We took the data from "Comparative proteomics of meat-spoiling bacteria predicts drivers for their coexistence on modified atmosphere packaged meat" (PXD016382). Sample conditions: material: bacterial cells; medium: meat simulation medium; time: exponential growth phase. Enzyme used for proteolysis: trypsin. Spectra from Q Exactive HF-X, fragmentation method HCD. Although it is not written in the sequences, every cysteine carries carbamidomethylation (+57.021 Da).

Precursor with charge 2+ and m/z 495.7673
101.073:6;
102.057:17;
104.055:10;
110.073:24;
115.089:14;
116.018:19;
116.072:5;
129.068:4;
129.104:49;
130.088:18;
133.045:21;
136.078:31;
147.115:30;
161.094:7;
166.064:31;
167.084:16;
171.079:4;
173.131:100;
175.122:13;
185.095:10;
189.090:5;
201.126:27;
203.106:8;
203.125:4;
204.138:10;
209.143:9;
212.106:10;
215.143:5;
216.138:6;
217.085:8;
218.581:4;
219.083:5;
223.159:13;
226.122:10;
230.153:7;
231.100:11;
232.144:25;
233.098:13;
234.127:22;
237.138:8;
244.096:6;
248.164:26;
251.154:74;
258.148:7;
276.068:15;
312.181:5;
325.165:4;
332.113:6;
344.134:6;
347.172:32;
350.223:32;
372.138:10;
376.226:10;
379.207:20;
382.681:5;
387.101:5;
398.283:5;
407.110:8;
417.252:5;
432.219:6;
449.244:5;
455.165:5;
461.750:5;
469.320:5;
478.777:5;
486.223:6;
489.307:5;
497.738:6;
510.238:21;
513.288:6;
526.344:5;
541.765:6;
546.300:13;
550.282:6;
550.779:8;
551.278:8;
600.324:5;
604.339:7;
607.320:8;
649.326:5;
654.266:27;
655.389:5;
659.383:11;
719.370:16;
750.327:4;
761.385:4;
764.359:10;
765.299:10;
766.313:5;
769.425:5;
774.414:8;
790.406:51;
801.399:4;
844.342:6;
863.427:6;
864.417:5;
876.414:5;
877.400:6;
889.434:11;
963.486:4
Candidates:
1. SIAN[+0.9840]DITQK	almost certain, 99%
Mods: deamidation on N4
Formula: C41H71N11O17
Monoisotopic mass: 989.5029 Da
Error: +17.3 ppm
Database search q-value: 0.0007
Measured neutral mass: 989.520 Da
Labelled peaks:
147.115,y(1)
376.226,y(3)
489.307,y(4)
604.339,y(5)
719.370,y(6)
790.406,y(7)
201.126,b(2)
129.104,y(1)-H2O
130.088,y(1)-NH3
258.148,y(2)-NH3
173.131,a(2)
101.073,imm. Q